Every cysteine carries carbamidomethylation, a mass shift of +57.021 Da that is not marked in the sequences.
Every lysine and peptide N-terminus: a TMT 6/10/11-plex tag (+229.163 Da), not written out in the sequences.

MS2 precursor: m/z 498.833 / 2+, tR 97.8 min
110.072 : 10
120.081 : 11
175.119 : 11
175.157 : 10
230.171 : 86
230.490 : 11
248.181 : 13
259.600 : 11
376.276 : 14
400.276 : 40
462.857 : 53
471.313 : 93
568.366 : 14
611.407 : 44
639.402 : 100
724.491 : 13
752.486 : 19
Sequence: IGAPALLL
Est. probability: 98%
Alternative assignments: none close
Mods: only the fixed ones; Share of listed intensity explained: 74%; Protein match: Adenylate kinase isoenzyme 1 isoform X1 (ak1, A0AC58JIH8); Residues: 109-116
Fragment assignments: 400.276 b2, 471.313 b3, 568.366 b4, 639.402 b5, 752.486 b6, 611.407 a5, 724.491 a6, 230.171 intact tag

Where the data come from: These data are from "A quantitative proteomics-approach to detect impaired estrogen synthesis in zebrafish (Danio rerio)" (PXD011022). The specimen is from Danio rerio. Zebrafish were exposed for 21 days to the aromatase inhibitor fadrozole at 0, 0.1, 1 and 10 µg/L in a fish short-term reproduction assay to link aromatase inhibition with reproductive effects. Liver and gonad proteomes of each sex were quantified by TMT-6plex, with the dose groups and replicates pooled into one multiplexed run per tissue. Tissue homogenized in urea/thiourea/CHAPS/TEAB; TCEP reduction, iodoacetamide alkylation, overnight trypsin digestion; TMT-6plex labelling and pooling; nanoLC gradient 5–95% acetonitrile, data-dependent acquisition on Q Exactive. Conditions of this sample: material: testis; time: 21 days exposure. Enzymatic digestion was performed using trypsin. Which instrument? Q Exactive.